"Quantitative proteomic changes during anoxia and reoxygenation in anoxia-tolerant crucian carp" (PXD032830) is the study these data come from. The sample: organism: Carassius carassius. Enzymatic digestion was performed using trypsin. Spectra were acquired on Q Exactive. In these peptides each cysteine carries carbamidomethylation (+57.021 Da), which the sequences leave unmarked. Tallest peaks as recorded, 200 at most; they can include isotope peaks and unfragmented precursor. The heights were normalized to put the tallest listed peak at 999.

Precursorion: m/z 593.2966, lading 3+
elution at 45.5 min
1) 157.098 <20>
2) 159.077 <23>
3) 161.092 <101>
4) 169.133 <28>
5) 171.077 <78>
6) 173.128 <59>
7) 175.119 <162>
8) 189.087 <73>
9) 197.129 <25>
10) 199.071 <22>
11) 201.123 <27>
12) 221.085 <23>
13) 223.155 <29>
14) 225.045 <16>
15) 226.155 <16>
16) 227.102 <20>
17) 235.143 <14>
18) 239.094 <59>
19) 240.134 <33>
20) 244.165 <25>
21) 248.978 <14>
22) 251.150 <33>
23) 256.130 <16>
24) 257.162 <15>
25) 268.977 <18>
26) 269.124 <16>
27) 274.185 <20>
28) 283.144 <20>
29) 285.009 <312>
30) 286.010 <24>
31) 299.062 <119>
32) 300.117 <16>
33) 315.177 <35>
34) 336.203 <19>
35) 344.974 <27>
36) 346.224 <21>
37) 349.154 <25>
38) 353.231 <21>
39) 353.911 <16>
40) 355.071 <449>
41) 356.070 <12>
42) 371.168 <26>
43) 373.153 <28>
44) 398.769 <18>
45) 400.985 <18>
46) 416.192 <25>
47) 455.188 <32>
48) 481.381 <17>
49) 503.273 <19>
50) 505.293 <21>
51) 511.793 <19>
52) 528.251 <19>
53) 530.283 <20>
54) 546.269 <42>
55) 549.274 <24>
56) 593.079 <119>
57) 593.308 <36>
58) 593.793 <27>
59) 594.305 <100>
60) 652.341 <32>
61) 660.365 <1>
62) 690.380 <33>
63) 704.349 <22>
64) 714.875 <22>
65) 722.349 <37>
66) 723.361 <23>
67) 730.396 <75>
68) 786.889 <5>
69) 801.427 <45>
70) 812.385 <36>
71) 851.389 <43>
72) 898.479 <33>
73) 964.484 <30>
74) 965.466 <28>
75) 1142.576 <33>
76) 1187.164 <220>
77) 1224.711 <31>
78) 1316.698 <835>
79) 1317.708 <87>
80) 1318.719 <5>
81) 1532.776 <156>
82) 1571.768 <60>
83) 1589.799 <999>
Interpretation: STGSEPVRLEETMSVR, very strong
Modified residues: none; Mass error: +0.2 ppm; Backbone bonds with an ion: 8 of 15; Neutral mass: 1776.868 Da; Order not shown by the fragments: S1-T2, S4-E5, P6-R8, E11-S14
Peak identities: 159.077 = TG internal; 161.092 = a2; 169.133 = PV-CO internal; 171.077 = b2-H2O; 175.119 = y1; 189.087 = b2; 197.129 = PV internal; 227.102 = EP internal; 257.162 = y2-NH3; 274.185 = y2; 353.231 = PVR internal; 704.349 = y6-H2O; 722.349 = y6; 786.889 = y14-NH3 2+; 851.389 = y7; 964.484 = y8; 1316.698 = y11; 1317.708 = y11 isotope; 1318.719 = y11 2nd isotope; 1532.776 = y13; 1571.768 = y14-H2O; 1589.799 = y14